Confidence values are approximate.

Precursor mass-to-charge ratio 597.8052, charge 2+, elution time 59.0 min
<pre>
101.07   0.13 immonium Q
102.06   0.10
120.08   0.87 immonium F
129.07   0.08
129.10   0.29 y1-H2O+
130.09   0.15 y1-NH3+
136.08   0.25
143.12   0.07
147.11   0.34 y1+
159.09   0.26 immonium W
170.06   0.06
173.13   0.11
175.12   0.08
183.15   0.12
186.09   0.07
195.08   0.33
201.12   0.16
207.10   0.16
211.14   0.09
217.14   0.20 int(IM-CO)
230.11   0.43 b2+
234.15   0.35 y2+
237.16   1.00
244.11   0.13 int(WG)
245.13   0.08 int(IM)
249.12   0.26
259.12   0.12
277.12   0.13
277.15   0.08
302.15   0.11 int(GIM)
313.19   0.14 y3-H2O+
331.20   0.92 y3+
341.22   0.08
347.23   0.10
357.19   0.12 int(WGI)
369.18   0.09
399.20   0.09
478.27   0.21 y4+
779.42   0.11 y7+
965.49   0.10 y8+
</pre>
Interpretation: TQWGIMFPSK, 0.99
Modified residues: none | Calculated mass: 1193.5903 Da | Precursor error: +4.6 ppm | Explained intensity: 58% | Cleavages seen: 6 of 9 | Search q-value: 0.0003 | From protein: Extracellular solute-binding protein (HMPREF9195_01649, A0AA87TEN7) | Protein positions: 338-347 | Precursor neutral mass: 1193.596 Da

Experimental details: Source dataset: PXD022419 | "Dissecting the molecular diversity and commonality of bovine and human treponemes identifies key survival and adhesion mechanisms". The sample: organism: Treponema sp. T19; material: cell pellet. Proteins were cut into peptides with trypsin. MS instrument: Q Exactive.